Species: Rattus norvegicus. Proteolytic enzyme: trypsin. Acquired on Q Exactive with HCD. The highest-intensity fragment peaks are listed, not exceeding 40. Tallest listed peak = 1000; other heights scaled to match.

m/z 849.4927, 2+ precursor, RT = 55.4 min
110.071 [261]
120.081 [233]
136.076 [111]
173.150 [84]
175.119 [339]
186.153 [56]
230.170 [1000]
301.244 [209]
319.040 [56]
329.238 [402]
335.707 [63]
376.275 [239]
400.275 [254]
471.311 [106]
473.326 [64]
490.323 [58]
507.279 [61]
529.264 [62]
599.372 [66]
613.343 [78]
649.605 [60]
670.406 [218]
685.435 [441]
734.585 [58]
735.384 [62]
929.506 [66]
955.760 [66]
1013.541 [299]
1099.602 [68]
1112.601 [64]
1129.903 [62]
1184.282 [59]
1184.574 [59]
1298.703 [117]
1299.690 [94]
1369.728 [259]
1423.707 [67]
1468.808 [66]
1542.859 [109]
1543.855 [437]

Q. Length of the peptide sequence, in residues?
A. Peptide length = 14 residues.

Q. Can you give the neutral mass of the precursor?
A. It is 1696.971 Da, since (m/z − 1.00728) × 2 gives that value.

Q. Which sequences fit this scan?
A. {"(tmt)-VAAQAVEDVLNIAR": 0.99}

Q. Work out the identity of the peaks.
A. y1 = 175.119 | whole tag = 230.170 | a1 = 301.244 | b1 = 329.238 | b2 = 400.275 | b3 = 471.311 | b4 = 599.372 | b5 = 670.406 | y6 = 685.435 | y8 = 929.506 | b8 = 1013.541 | y10 = 1099.602 | b9 = 1112.601 | y12 = 1298.703 | y13 = 1369.728

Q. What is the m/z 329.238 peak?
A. m/z 329.238: b1, the first residue (V), charge 1+.

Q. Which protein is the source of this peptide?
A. NAD kinase 2, mitochondrial (Nadk2, Q1HCL7), residues 309 to 322.

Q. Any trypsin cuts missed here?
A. No missed sites.